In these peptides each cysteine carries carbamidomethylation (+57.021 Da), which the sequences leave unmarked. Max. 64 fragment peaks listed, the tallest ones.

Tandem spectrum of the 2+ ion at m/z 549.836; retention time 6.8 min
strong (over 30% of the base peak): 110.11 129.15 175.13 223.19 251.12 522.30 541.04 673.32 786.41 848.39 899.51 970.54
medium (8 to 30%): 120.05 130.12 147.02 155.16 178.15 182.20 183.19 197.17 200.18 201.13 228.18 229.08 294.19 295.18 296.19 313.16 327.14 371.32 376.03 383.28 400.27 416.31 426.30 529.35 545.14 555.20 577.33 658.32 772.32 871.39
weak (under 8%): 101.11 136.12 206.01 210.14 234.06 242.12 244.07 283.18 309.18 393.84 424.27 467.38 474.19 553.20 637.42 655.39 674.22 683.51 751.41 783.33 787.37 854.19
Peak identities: a1 (101.11) | y1 (175.13) | b2-H2O (182.20) | b2-NH3 (183.19) | b2 (200.18) | b3 (313.16) | y6^2+ (393.84) | y3 (416.31) | b4 (426.30) | p-H2O^2+ (541.04) | y4 (545.14) | y5 (673.32) | y5 13C (674.22) | b6 (683.51) | y6 (786.41) | y6 13C (787.37) | y7 (899.51) | y8 (970.54)
Proposed sequence: KALLQELQR [0.99]
Modified residues: none; Theoretical neutral mass: 1097.6557 Da; Matched intensity: 35%; Observed mass: 1097.657 Da; Order taken from the database: L7-Q8

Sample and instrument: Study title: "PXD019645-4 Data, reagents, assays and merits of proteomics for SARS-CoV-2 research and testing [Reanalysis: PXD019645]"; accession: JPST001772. Protease: trypsin. The measurements were made on Orbitrap Fusion Lumos. Fragment masses are of low resolution, good to about 0.5 m/z.